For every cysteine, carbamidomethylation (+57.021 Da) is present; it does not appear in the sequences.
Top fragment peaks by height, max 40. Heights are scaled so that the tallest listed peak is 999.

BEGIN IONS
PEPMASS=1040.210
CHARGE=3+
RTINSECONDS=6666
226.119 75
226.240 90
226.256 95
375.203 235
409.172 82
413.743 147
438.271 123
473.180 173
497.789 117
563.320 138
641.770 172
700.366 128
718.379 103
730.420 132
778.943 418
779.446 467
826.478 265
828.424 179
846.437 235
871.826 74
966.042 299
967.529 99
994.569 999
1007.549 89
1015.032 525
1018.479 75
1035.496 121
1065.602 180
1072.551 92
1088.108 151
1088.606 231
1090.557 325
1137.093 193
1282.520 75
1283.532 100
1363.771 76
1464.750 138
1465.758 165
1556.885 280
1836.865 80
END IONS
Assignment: SYGTPVLQPFPPPT(+79.97)PPPSLAPAPTGPVISR
Conf.: probable
Next best: none
Modifications: phosphorylation on T14
Explained intensity: 84%
Bond coverage: 9 of 29
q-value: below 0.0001
Observed mass: 3117.608 Da
Annotated peaks: 226.119 is QP internal, 409.172 is b4, 413.743 is y8^2+, 438.271 is PVLQ internal, 473.180 is PPPT(+79.97) internal, 497.789 is y10^2+, 563.320 is PPPSLA internal, 700.366 is b7-18, 718.379 is b7, 730.420 is y15^2+, 778.943 is y16^2+, 779.446 is y16^2+ M+1, 826.478 is y8, 828.424 is b8-18, 846.437 is b8, 966.042 is y20-98^2+, 994.569 is y10, 1007.549 is precursor-98^3+, 1015.032 is y20^2+, 1065.602 is y11, 1072.551 is b10-18, 1088.108 is y22-98^2+, 1088.606 is y22-98^2+ M+1, 1090.557 is b10, 1137.093 is y22^2+, 1464.750 is b14-98, 1465.758 is b14-98 M+1, 1556.885 is y16, 1836.865 is b17-17

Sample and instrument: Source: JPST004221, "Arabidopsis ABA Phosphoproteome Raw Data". The sample was obtained from Arabidopsis thaliana. Sample details: strain: Col-0; genotype: wild type; material: shoot; treatment: abscisic acid (ABA); dose: 50 µM; time: 90 min; extract: phosphopeptide enrichment (HAMMOC). Proteins were digested with trypsin. For these measurements the instrument was Q Exactive and fragmentation was done by HCD.